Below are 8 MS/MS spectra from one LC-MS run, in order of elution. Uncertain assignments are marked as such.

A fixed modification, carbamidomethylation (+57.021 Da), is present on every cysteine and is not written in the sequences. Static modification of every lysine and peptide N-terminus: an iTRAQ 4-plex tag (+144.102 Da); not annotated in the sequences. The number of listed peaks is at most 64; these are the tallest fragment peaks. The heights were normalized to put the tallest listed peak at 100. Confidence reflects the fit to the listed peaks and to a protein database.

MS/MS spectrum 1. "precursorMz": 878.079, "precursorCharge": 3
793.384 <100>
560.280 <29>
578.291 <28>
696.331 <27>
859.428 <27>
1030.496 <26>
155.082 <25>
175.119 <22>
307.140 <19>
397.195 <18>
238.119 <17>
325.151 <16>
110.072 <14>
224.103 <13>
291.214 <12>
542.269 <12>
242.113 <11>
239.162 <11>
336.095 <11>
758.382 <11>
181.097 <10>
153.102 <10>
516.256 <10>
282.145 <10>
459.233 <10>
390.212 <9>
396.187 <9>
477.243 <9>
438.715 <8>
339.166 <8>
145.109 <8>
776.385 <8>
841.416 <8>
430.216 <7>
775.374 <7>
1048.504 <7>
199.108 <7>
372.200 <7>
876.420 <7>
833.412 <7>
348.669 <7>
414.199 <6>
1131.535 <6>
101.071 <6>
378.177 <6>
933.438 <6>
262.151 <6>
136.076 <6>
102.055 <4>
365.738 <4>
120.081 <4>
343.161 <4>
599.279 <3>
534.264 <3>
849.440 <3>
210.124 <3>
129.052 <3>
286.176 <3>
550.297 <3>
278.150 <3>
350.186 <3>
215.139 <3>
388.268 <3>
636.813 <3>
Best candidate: SGTSTPTTPGSTAITPGT[+79.9663]PPSYSSR - 0.90
Formula: C105[13C]3H175N29[15N]O44P; Protein match: Microtubule-associated protein 2 (Map2, P20357); Observed mass: 2631.215 Da; Order taken from the database: S1-T3, P6-T7, T8-T18, S21-S23
Peak assignments:
793.384 <100> [y7]
560.280 <29> [b5-H2O]
578.291 <28> [b5]
696.331 <27> [y6]
859.428 <27> [b8-H2O]
1030.496 <26> [y10-H3PO4]
155.082 <25> [internal PG]
175.119 <22> [y1]
307.140 <19> [?]
397.195 <18> [y7++]
238.119 <17> [?]
325.151 <16> [?]
110.072 <14> [?]
224.103 <13> [internal PGS-H2O]
291.214 <12> [?]
542.269 <12> [?]
242.113 <11> [internal PGS]
239.162 <11> [?]
336.095 <11> [internal PGT[+79.9663]]
758.382 <11> [b7-H2O]
181.097 <10> [internal TP-H2O]
153.102 <10> [?]
516.256 <10> [?]
282.145 <10> [internal PPS]
459.233 <10> [b4-H2O]
390.212 <9> [b3]
396.187 <9> [?]
477.243 <9> [b4]
438.715 <8> [y8-H3PO4++]
339.166 <8> [?]
145.109 <8> [intact tag]
776.385 <8> [b7]
841.416 <8> [?]
430.216 <7> [?]
775.374 <7> [y7-H2O]
1048.504 <7> [?]
199.108 <7> [internal TP]
372.200 <7> [b3-H2O]
876.420 <7> [y8-H3PO4]
833.412 <7> [?]
348.669 <7> [y6++]
414.199 <6> [internal PGSTA]
1131.535 <6> [y11-H3PO4]
101.071 <6> [?]
378.177 <6> [?]
933.438 <6> [y9-H3PO4]
262.151 <6> [y2]
136.076 <6> [Imm-Y]
102.055 <4> [?]
365.738 <4> [?]
120.081 <4> [?]
343.161 <4> [internal TPGS]
599.279 <3> [y5]
534.264 <3> [?]
849.440 <3> [?]
210.124 <3> [?]
129.052 <3> [?]
286.176 <3> [internal TAI]
550.297 <3> [a5]
278.150 <3> [?]
350.186 <3> [?]
215.139 <3> [internal IT]
388.268 <3> [?]
636.813 <3> [?]

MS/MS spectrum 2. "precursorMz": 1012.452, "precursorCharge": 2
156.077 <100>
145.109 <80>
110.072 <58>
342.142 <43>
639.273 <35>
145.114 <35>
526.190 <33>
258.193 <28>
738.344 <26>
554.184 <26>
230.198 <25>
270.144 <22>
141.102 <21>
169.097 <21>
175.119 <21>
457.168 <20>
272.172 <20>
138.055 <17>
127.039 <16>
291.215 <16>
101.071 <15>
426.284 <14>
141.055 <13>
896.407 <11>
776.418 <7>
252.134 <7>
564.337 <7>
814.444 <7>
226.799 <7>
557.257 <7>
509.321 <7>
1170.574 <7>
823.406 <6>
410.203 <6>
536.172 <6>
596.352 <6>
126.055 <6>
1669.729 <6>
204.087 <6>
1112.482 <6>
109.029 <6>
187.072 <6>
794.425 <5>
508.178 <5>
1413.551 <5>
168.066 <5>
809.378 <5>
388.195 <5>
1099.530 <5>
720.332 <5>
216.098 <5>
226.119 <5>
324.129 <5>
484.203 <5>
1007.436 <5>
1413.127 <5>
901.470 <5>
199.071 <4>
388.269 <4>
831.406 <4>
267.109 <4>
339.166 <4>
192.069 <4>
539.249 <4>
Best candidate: LPATSAESESAVIS[+79.9663]DGEH - 0.99
Formula: C78[13C]3H131N21[15N]O36P; Protein match: Hydroxymethylglutaryl-coenzyme A synthase C-terminal domain-containing protein (Hmgcs1, Q3UJQ2); Observed mass: 2022.889 Da; Order taken from the database: P2-A3, T4-E7, E9-S14, G16-E17
Peak assignments:
156.077 <100> [y1]
145.109 <80> [intact tag]
110.072 <58> [Imm-H]
342.142 <43> [y3]
639.273 <35> [y6-H3PO4]
145.114 <35> [?]
526.190 <33> [y5-H3PO4]
258.193 <28> [b1]
738.344 <26> [y7-H3PO4]
554.184 <26> [?]
230.198 <25> [a1]
270.144 <22> [internal PAT]
141.102 <21> [internal PA-CO]
169.097 <21> [internal PA]
175.119 <21> [?]
457.168 <20> [y4]
272.172 <20> [?]
138.055 <17> [?]
127.039 <16> [?]
291.215 <16> [?]
101.071 <15> [?]
426.284 <14> [b3]
141.055 <13> [?]
896.407 <11> [y9-H3PO4]
776.418 <7> [?]
252.134 <7> [internal PAT-H2O]
564.337 <7> [?]
814.444 <7> [b7]
226.799 <7> [?]
557.257 <7> [internal PATSAE]
509.321 <7> [b4-H2O]
1170.574 <7> [b11-H2O]
823.406 <6> [?]
410.203 <6> [?]
536.172 <6> [?]
596.352 <6> [b5-H2O]
126.055 <6> [?]
1669.729 <6> [?]
204.087 <6> [?]
1112.482 <6> [y11-H3PO4]
109.029 <6> [?]
187.072 <6> [internal GE]
794.425 <5> [?]
508.178 <5> [?]
1413.551 <5> [?]
168.066 <5> [?]
809.378 <5> [y8-H3PO4]
388.195 <5> [?]
1099.530 <5> [?]
720.332 <5> [?]
216.098 <5> [?]
226.119 <5> [?]
324.129 <5> [y3-H2O]
484.203 <5> [?]
1007.436 <5> [?]
1413.127 <5> [?]
901.470 <5> [b8]
199.071 <4> [?]
388.269 <4> [?]
831.406 <4> [?]
267.109 <4> [y2-H2O]
339.166 <4> [?]
192.069 <4> [?]
539.249 <4> [?]

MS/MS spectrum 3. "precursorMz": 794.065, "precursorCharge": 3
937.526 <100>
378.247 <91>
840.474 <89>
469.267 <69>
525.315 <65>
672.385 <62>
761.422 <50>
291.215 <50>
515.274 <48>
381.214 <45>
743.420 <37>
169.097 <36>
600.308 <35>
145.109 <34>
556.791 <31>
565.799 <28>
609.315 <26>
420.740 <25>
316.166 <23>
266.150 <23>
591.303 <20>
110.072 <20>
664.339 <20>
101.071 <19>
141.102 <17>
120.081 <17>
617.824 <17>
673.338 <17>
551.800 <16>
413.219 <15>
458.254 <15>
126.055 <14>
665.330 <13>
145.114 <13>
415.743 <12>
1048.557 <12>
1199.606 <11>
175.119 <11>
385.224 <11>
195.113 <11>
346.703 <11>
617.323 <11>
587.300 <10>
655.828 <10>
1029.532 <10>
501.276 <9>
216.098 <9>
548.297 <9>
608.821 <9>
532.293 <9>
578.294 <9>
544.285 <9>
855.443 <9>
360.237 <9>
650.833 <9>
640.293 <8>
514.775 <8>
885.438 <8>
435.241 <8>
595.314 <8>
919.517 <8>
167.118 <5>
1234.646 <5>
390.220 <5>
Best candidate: MGSKS[+79.9663]PGNTSQPPAFFSK - 0.98
Formula: C94[13C]9H163N25[15N]3O32PS; Protein match: Nuclear receptor corepressor 2 (Ncor2, Q9WU42); Observed mass: 2379.173 Da; Order taken from the database: M1-K4, S5-Q11
Peak assignments:
937.526 <100> [y7]
378.247 <91> [y2]
840.474 <89> [y6]
469.267 <69> [y7++]
525.315 <65> [y3]
672.385 <62> [y4]
761.422 <50> [b5-H3PO4]
291.215 <50> [y1]
515.274 <48> [b8-H3PO4++]
381.214 <45> [b5-H3PO4++]
743.420 <37> [y5]
169.097 <36> [internal PA]
600.308 <35> [?]
145.109 <34> [intact tag]
556.791 <31> [?]
565.799 <28> [b9-H3PO4++]
609.315 <26> [b10-H3PO4++]
420.740 <25> [y6++]
316.166 <23> [internal PAF]
266.150 <23> [internal PPA]
591.303 <20> [?]
110.072 <20> [?]
664.339 <20> [?]
101.071 <19> [Imm-Q]
141.102 <17> [internal PA-CO]
120.081 <17> [Imm-F]
617.824 <17> [?]
673.338 <17> [b11-H3PO4++]
551.800 <16> [?]
413.219 <15> [internal PPAF]
458.254 <15> [b7-H3PO4++]
126.055 <14> [?]
665.330 <13> [?]
145.114 <13> [?]
415.743 <12> [?]
1048.557 <12> [y8-NH3]
1199.606 <11> [?]
175.119 <11> [?]
385.224 <11> [?]
195.113 <11> [internal PP]
346.703 <11> [b4++]
617.323 <11> [?]
587.300 <10> [?]
655.828 <10> [?]
1029.532 <10> [b8-H3PO4]
501.276 <9> [?]
216.098 <9> [internal NT]
548.297 <9> [?]
608.821 <9> [?]
532.293 <9> [?]
578.294 <9> [?]
544.285 <9> [?]
855.443 <9> [?]
360.237 <9> [y2-H2O]
650.833 <9> [?]
640.293 <8> [?]
514.775 <8> [?]
885.438 <8> [?]
435.241 <8> [?]
595.314 <8> [?]
919.517 <8> [y7-H2O]
167.118 <5> [internal PP-CO]
1234.646 <5> [?]
390.220 <5> [?]

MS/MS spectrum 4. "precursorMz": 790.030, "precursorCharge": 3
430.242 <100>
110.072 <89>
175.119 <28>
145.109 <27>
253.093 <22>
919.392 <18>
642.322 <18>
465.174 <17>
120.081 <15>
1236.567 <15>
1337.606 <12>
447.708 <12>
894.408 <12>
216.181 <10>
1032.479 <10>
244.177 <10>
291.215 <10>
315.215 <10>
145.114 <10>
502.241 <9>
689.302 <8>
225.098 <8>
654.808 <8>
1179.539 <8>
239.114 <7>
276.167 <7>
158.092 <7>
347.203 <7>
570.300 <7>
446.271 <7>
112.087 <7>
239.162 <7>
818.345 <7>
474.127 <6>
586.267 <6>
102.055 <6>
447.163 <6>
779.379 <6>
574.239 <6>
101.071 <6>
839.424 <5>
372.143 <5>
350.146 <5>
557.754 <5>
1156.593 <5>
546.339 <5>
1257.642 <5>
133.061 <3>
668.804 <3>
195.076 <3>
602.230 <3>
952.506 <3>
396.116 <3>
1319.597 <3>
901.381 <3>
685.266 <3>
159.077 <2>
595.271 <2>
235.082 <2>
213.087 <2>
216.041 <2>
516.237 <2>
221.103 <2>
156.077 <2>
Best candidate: VADPDHDHTGFLTEY[+79.9663]VATR - 0.99
Formula: C98[13C]3H151N27[15N]O36P; Observed mass: 2367.068 Da; Order taken from the database: P4-D5
Peak assignments:
430.242 <100> [b3]
110.072 <89> [Imm-H]
175.119 <28> [y1]
145.109 <27> [intact tag]
253.093 <22> [internal DH]
919.392 <18> [y7]
642.322 <18> [b5]
465.174 <17> [internal DPDH]
120.081 <15> [Imm-F]
1236.567 <15> [y10]
1337.606 <12> [y11]
447.708 <12> [b7++]
894.408 <12> [b7]
216.181 <10> [a1]
1032.479 <10> [y8]
244.177 <10> [b1]
291.215 <10> [?]
315.215 <10> [b2]
145.114 <10> [?]
502.241 <9> [?]
689.302 <8> [y5]
225.098 <8> [internal DH-CO]
654.808 <8> [?]
1179.539 <8> [y9]
239.114 <7> [internal HT]
276.167 <7> [y2]
158.092 <7> [y1-NH3]
347.203 <7> [y3]
570.300 <7> [?]
446.271 <7> [y4]
112.087 <7> [Imm-R-NH3]
239.162 <7> [?]
818.345 <7> [y6]
474.127 <6> [internal TEY[+79.9663]]
586.267 <6> [b10-H2O++]
102.055 <6> [Imm-E]
447.163 <6> [?]
779.379 <6> [b6]
574.239 <6> [?]
101.071 <6> [?]
839.424 <5> [?]
372.143 <5> [?]
350.146 <5> [internal PDH]
557.754 <5> [b9-H2O++]
1156.593 <5> [?]
546.339 <5> [?]
1257.642 <5> [?]
133.061 <3> [?]
668.804 <3> [b11++]
195.076 <3> [?]
602.230 <3> [internal PDHDH]
952.506 <3> [?]
396.116 <3> [?]
1319.597 <3> [y11-H2O]
901.381 <3> [y7-H2O]
685.266 <3> [?]
159.077 <2> [internal TG]
595.271 <2> [b10++]
235.082 <2> [?]
213.087 <2> [internal DP]
216.041 <2> [Imm-Y(ph)]
516.237 <2> [b8++]
221.103 <2> [internal HT-H2O]
156.077 <2> [?]

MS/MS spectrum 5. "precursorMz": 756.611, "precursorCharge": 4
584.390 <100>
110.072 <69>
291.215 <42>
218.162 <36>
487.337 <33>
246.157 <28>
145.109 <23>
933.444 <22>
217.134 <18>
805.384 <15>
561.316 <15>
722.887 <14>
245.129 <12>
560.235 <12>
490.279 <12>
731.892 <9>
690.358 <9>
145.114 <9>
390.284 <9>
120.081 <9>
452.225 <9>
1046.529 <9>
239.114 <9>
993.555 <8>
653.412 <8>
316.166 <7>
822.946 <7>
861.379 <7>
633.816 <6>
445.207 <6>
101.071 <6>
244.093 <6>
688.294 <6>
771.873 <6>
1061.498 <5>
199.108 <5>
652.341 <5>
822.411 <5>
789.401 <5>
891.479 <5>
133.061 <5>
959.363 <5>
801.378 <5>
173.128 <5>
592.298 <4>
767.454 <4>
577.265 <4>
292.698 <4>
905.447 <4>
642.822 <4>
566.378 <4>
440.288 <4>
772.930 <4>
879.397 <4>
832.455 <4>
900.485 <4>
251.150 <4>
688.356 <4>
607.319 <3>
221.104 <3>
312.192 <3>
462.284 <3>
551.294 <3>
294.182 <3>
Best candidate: TPFAEDQLHTVPERS[+79.9663]PENS[+79.9663]PPVK - 0.80; else TPFAEDQLHT[+79.9663]VPERSPENS[+79.9663]PPVK - 0.15
Protein match: Protein Shroom3 (Shroom3, Q9QXN0); Observed mass: 3022.415 Da
Peak assignments, assuming the first:
584.390 <100> [y4]
110.072 <69> [Imm-H]
291.215 <42> [y1]
218.162 <36> [a1]
487.337 <33> [y3]
246.157 <28> [b1]
145.109 <23> [intact tag]
933.444 <22> [b7]
217.134 <18> [internal PF-CO]
805.384 <15> [b6]
561.316 <15> [b4]
722.887 <14> [?]
245.129 <12> [internal PF]
560.235 <12> [internal PFAED]
490.279 <12> [b3]
731.892 <9> [?]
690.358 <9> [b5]
145.114 <9> [?]
390.284 <9> [y2]
120.081 <9> [Imm-F]
452.225 <9> [?]
1046.529 <9> [b8]
239.114 <9> [internal HT]
993.555 <8> [y8-H3PO4]
653.412 <8> [y5-H3PO4]
316.166 <7> [internal PFA]
822.946 <7> [?]
861.379 <7> [?]
633.816 <6> [b10-H2O++]
445.207 <6> [internal PFAE]
101.071 <6> [Imm-Q]
244.093 <6> [internal DQ]
688.294 <6> [internal PFAEDQ]
771.873 <6> [y12-H3PO4++]
1061.498 <5> [?]
199.108 <5> [?]
652.341 <5> [?]
822.411 <5> [?]
789.401 <5> [?]
891.479 <5> [?]
133.061 <5> [?]
959.363 <5> [?]
801.378 <5> [?]
173.128 <5> [?]
592.298 <4> [b9++]
767.454 <4> [y6-H3PO4]
577.265 <4> [?]
292.698 <4> [y4++]
905.447 <4> [a7]
642.822 <4> [b10++]
566.378 <4> [y4-H2O]
440.288 <4> [?]
772.930 <4> [?]
879.397 <4> [?]
832.455 <4> [?]
900.485 <4> [?]
251.150 <4> [internal LH]
688.356 <4> [?]
607.319 <3> [?]
221.104 <3> [internal HT-H2O]
312.192 <3> [?]
462.284 <3> [a3]
551.294 <3> [?]
294.182 <3> [internal PPV]

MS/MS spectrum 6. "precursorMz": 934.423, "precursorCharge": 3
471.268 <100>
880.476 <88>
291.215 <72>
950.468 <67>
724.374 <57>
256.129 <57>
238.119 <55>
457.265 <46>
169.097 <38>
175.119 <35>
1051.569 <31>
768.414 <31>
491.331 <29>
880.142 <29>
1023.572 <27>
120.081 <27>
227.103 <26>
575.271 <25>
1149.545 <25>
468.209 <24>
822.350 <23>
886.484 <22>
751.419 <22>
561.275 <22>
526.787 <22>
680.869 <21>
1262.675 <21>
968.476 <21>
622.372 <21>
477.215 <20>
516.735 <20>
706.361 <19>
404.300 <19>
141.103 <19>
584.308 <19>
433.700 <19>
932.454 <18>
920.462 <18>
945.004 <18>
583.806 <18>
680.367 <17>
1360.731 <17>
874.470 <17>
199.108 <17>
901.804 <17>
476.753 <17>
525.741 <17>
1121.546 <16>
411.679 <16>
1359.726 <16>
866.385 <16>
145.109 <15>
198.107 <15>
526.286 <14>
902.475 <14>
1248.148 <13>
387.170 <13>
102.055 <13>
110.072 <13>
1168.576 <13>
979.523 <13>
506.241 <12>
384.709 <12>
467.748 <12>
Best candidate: SRS[+79.9663]PVDSPVPASMFAPEPSS[+79.9663]PGAAR - 0.70; else S[+79.9663]RSPVDSPVPASMFAPEPSS[+79.9663]PGAAR - 0.10; else SRS[+79.9663]PVDSPVPASMFAPEPS[+79.9663]SPGAAR - 0.05
Protein match: GTP-binding protein 1 (Gtpbp1, O08582); Observed mass: 2800.247 Da
Peak assignments, assuming the first:
471.268 <100> [y5]
880.476 <88> [?]
291.215 <72> [?]
950.468 <67> [y10-H3PO4]
724.374 <57> [y8-H3PO4]
256.129 <57> [internal PAS]
238.119 <55> [internal PAS-H2O]
457.265 <46> [b3-H3PO4]
169.097 <38> [?]
175.119 <35> [y1]
1051.569 <31> [b9-H3PO4]
768.414 <31> [b6-H3PO4]
491.331 <29> [?]
880.142 <29> [?]
1023.572 <27> [?]
120.081 <27> [Imm-F]
227.103 <26> [?]
575.271 <25> [b9++]
1149.545 <25> [b9]
468.209 <24> [b7-H2O++]
822.350 <23> [y8]
886.484 <22> [?]
751.419 <22> [?]
561.275 <22> [?]
526.787 <22> [?]
680.869 <21> [?]
1262.675 <21> [?]
968.476 <21> [?]
622.372 <21> [?]
477.215 <20> [b7++]
516.735 <20> [b8-H2O++]
706.361 <19> [?]
404.300 <19> [?]
141.103 <19> [?]
584.308 <19> [?]
433.700 <19> [b6++]
932.454 <18> [?]
920.462 <18> [?]
945.004 <18> [?]
583.806 <18> [?]
680.367 <17> [?]
1360.731 <17> [?]
874.470 <17> [?]
199.108 <17> [?]
901.804 <17> [?]
476.753 <17> [b8-H3PO4++]
525.741 <17> [b8++]
1121.546 <16> [a9]
411.679 <16> [y8++]
1359.726 <16> [?]
866.385 <16> [b6]
145.109 <15> [intact tag]
198.107 <15> [?]
526.286 <14> [b9-H3PO4++]
902.475 <14> [?]
1248.148 <13> [?]
387.170 <13> [internal PASM]
102.055 <13> [Imm-E]
110.072 <13> [?]
1168.576 <13> [y12-H3PO4]
979.523 <13> [?]
506.241 <12> [?]
384.709 <12> [b6-H3PO4++]
467.748 <12> [?]

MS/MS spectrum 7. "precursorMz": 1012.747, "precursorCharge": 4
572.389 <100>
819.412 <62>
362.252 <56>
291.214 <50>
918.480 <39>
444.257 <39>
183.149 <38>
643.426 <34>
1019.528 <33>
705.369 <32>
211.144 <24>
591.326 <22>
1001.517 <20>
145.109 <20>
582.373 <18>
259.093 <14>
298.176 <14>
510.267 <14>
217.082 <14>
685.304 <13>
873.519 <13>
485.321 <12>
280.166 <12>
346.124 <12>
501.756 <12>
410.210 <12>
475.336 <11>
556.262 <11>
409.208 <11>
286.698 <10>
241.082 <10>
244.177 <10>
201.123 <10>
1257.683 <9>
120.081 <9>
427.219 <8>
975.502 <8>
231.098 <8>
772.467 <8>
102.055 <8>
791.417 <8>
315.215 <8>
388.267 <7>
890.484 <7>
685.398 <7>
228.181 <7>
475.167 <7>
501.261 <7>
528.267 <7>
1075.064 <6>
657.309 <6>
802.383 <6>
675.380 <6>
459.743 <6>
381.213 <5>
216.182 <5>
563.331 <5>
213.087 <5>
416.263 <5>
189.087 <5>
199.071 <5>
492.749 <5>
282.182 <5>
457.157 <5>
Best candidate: VAEFNNVTPLSEEEVTSVKDM[+15.9949]S[+79.9663]PSAETEAPLAK - 0.55; else VAEFNNVTPLS[+79.9663]EEEVTSVKDM[+15.9949]SPSAETEAPLAK - 0.20; else VAEFNNVTPLSEEEVTS[+79.9663]VKDM[+15.9949]SPSAETEAPLAK - 0.15; else VAEFNNVTPLSEEEVT[+79.9663]SVKDM[+15.9949]SPSAETEAPLAK - 0.10
Protein match: Microtubule-associated protein 4 (Map4, P27546); Observed mass: 4046.959 Da
Peak assignments, assuming the first:
572.389 <100> [y4]
819.412 <62> [b6]
362.252 <56> [y2]
291.214 <50> [y1]
918.480 <39> [b7]
444.257 <39> [b3]
183.149 <38> [internal PL-CO]
643.426 <34> [y5]
1019.528 <33> [b8]
705.369 <32> [b5]
211.144 <24> [internal PL]
591.326 <22> [b4]
1001.517 <20> [b8-H2O]
145.109 <20> [intact tag]
582.373 <18> [?]
259.093 <14> [internal EE]
298.176 <14> [internal VTP]
510.267 <14> [?]
217.082 <14> [internal SE]
685.304 <13> [internal PLSEEE]
873.519 <13> [y7]
485.321 <12> [?]
280.166 <12> [internal VTP-H2O]
346.124 <12> [internal SEE]
501.756 <12> [?]
410.210 <12> [?]
475.336 <11> [y3]
556.262 <11> [internal PLSEE]
409.208 <11> [?]
286.698 <10> [y4++]
241.082 <10> [internal EE-H2O]
244.177 <10> [b1]
201.123 <10> [internal VT]
1257.683 <9> [y11]
120.081 <9> [Imm-F]
427.219 <8> [internal PLSE]
975.502 <8> [?]
231.098 <8> [internal ET]
772.467 <8> [y6]
102.055 <8> [Imm-E]
791.417 <8> [a6]
315.215 <8> [b2]
388.267 <7> [?]
890.484 <7> [a7]
685.398 <7> [?]
228.181 <7> [?]
475.167 <7> [internal SEEE]
501.261 <7> [?]
528.267 <7> [?]
1075.064 <6> [?]
657.309 <6> [?]
802.383 <6> [b6-NH3]
675.380 <6> [?]
459.743 <6> [?]
381.213 <5> [?]
216.182 <5> [a1]
563.331 <5> [a4]
213.087 <5> [internal ET-H2O]
416.263 <5> [a3]
189.087 <5> [internal TS]
199.071 <5> [internal SE-H2O]
492.749 <5> [?]
282.182 <5> [internal APL]
457.157 <5> [?]

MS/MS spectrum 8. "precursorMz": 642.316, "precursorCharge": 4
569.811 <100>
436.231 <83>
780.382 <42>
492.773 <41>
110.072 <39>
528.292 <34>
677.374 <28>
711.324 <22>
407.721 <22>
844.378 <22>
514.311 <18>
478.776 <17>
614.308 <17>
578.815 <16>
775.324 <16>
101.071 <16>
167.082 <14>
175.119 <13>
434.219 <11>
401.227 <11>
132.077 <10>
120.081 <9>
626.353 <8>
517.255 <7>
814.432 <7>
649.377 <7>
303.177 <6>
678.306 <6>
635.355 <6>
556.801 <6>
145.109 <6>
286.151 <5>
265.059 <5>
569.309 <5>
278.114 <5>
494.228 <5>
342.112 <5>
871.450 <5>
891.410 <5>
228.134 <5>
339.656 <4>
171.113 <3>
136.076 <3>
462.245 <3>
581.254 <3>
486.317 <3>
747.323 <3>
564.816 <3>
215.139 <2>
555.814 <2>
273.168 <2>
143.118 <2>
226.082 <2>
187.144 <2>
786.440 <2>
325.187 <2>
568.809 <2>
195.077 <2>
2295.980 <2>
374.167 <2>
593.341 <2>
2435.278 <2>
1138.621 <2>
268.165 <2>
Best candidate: QGAIYHGLATLLNQPS[+79.9663]PM[+15.9949]MQR - 0.95
Formula: C105[13C]3H177N31[15N]O34PS2; Protein match: Afadin (Afdn, Q9QZQ1); Observed mass: 2565.235 Da; Order taken from the database: G2-A3, L12-S16
Peak assignments:
569.811 <100> [b10-H2O++]
436.231 <83> [b7++]
780.382 <42> [?]
492.773 <41> [b8++]
110.072 <39> [Imm-H]
528.292 <34> [b9++]
677.374 <28> [b5]
711.324 <22> [?]
407.721 <22> [b6++]
844.378 <22> [y7-H3PO4]
514.311 <18> [b4]
478.776 <17> [?]
614.308 <17> [y5-CH4SO]
578.815 <16> [b10++]
775.324 <16> [?]
101.071 <16> [Imm-Q]
167.082 <14> [?]
175.119 <13> [y1]
434.219 <11> [y3]
401.227 <11> [b3]
132.077 <10> [?]
120.081 <9> [?]
626.353 <8> [b11-H2O++]
517.255 <7> [y4-CH4SO]
814.432 <7> [b6]
649.377 <7> [a5]
303.177 <6> [y2]
678.306 <6> [y5]
635.355 <6> [b11++]
556.801 <6> [?]
145.109 <6> [intact tag]
286.151 <5> [y2-NH3]
265.059 <5> [internal PS[+79.9663]]
569.309 <5> [?]
278.114 <5> [?]
494.228 <5> [?]
342.112 <5> [?]
871.450 <5> [b7]
891.410 <5> [?]
228.134 <5> [internal LN]
339.656 <4> [y5++]
171.113 <3> [internal GL]
136.076 <3> [Imm-Y]
462.245 <3> [?]
581.254 <3> [y4]
486.317 <3> [a4]
747.323 <3> [y6-H3PO4]
564.816 <3> [?]
215.139 <2> [internal TL]
555.814 <2> [?]
273.168 <2> [b1]
143.118 <2> [internal GL-CO]
226.082 <2> [?]
187.144 <2> [internal TL-CO]
786.440 <2> [a6]
325.187 <2> [?]
568.809 <2> [?]
195.077 <2> [?]
2295.980 <2> [?]
374.167 <2> [y6-H3PO4++]
593.341 <2> [?]
2435.278 <2> [?]
1138.621 <2> [b10-H2O]
268.165 <2> [?]

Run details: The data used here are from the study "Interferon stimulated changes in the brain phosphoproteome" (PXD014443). The material is from Mus musculus. Recorded for this sample: material: primary astrocytes; extract: singly phosphorylated peptides; fraction: 2. enzyme=trypsin. What were the spectra measured on? Q Exactive.